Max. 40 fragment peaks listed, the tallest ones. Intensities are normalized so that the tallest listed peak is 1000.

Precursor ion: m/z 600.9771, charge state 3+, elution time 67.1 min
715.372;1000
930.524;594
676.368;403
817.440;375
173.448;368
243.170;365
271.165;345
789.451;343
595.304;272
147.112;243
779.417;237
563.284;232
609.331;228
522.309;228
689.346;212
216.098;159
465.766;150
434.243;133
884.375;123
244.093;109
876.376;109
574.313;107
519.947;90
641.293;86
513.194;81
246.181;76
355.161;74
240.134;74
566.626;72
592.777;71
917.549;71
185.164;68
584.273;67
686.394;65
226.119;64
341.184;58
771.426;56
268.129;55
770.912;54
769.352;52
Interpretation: NEKPDANDKIIEGMVK (99%)
PTMs: none; Calculated mass: 1799.9087 Da; Precursor mass error: +0.4 ppm; Share of listed intensity explained: 56%; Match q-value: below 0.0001; Order not fixed by the main ion series: N1-E2, P4-D5, A6-N7, G13-M14
Interpreted peaks: y1 147.112, a2 216.098, b4-H2O++ 226.119, b2 244.093, y2 246.181, int. KPD 341.184, b3-NH3 355.161, y4 434.243, int. PDAND 513.194, y14+++ 519.947, y5 563.284, b5 584.273, p-NH3+++ 595.304, y11++ 609.331, int. PDANDK 641.293, y6 676.368, y13++ 715.372, b7 769.352, y14-NH3++ 770.912, y14++ 779.417, y7 789.451, b8 884.375, y8 917.549

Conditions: The sample: material: cell lysate; treatment: vehicle (DMSO); time: 4 h. The protease used was trypsin. Instrument = Orbitrap Fusion.